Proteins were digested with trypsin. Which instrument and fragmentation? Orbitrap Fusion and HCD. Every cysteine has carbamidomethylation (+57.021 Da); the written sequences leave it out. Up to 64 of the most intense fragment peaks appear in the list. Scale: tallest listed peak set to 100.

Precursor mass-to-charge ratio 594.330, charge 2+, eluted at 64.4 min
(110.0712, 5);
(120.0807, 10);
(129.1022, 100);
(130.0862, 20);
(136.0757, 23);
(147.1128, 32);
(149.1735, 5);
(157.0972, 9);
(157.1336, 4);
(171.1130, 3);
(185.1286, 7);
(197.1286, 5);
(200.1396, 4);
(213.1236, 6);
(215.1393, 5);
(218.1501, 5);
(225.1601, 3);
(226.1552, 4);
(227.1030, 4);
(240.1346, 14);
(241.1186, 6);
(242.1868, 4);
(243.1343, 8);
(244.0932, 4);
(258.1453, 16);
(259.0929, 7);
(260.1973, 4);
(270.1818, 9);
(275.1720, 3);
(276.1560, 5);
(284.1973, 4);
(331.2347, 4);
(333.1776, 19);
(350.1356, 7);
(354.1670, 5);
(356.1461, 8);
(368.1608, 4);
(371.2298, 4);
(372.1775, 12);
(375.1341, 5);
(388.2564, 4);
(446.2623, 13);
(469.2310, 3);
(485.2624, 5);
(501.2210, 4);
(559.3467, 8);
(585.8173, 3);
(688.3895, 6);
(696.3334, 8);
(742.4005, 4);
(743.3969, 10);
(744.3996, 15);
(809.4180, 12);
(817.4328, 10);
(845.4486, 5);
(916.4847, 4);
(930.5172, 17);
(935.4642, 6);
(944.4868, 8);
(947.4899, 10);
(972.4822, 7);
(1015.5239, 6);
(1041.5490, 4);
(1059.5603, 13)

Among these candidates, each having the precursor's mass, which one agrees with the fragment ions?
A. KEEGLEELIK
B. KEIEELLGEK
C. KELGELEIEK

B, i.e. KEIEELLGEK. Count of matched b and y ions: 6 for A, 13 for B and 8 for C.

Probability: 0.99
Peak assignments:
129.10  y1-H2O
130.09  y1-NH3
147.11  y1
240.13  b2-H2O
241.12  b2-NH3
258.15  b2
276.16  y2
284.20  internal LLG
333.18  y3
354.17  internal EIE-H2O
371.23  b3
372.18  internal EIE
446.26  y4
485.26  internal IEEL
501.22  internal EIEE
559.35  y5
585.82  precursor-NH3^2+
688.39  y6
742.40  b6
817.43  y7
930.52  y8
1041.55  b9
1059.56  y9